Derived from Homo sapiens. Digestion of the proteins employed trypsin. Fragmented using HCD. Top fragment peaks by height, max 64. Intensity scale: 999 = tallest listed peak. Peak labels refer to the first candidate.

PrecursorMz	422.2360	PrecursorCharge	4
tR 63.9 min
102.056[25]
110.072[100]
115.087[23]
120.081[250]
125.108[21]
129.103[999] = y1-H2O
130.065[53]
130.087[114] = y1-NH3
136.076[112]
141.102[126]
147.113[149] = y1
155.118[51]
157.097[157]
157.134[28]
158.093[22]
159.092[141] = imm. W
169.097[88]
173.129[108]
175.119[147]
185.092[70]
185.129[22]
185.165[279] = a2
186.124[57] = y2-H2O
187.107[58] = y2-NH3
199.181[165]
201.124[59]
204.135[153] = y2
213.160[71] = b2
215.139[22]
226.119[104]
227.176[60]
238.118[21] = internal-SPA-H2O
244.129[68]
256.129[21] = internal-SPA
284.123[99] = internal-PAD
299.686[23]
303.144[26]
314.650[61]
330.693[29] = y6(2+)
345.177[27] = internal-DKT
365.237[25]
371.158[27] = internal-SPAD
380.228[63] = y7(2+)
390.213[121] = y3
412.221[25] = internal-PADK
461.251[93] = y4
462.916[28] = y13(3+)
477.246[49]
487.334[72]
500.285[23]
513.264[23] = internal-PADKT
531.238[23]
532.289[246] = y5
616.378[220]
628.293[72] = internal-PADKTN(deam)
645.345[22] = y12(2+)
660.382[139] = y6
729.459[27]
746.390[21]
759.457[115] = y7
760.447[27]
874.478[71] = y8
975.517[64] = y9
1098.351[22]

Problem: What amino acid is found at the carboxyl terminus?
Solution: Lysine, written K.

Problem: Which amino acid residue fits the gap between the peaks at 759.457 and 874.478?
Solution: For a gap of 115.021, the match is asparagine (N) with deamidation, with residue mass 115.027.

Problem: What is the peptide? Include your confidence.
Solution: VLSPADKTN(deam)VKAAWGK
ID confidence: 99%